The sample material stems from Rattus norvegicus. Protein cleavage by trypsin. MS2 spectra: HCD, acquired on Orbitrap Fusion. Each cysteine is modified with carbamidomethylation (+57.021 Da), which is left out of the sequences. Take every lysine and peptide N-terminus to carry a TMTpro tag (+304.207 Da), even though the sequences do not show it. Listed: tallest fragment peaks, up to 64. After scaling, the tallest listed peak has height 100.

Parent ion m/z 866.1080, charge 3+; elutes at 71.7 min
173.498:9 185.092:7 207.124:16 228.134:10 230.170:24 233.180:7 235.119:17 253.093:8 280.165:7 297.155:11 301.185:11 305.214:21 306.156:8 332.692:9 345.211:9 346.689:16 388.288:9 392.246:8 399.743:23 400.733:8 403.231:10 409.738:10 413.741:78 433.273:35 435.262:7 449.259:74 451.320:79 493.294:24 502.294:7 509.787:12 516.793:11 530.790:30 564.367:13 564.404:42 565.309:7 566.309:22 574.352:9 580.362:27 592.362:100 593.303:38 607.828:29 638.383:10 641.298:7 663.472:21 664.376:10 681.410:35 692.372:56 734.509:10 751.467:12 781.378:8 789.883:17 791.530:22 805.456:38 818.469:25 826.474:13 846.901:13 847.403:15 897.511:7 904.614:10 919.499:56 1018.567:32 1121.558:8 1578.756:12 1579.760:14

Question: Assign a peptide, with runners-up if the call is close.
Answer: QCVINVPSLCGMDHTEK (confident, 99%)

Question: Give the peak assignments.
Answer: 305.214 = whole tag, 332.692 = y3-NH3^2, 400.733 = y4-H2O^2, 409.738 = y4^2, 433.273 = b1, 451.320 = y1, 565.309 = a2, 580.362 = y2, 593.303 = b2, 641.298 = y8^2, 664.376 = a3, 681.410 = y3, 692.372 = b3, 789.883 = y11^2, 805.456 = b4, 818.469 = y4, 919.499 = b5, 1018.567 = b6, 1121.558 = y7, 1578.756 = y11, 1579.760 = y11 iso1
Another precursor seems to contribute: STVPHAYATANCDLGAVLK/3 at m/z 866.14, with 493.294 = b2, 564.404 = y2, 592.362 = b3, 663.472 = y3, 734.509 = y4, 791.530 = y5, 826.474 = b5, 897.511 = b6, 904.614 = y6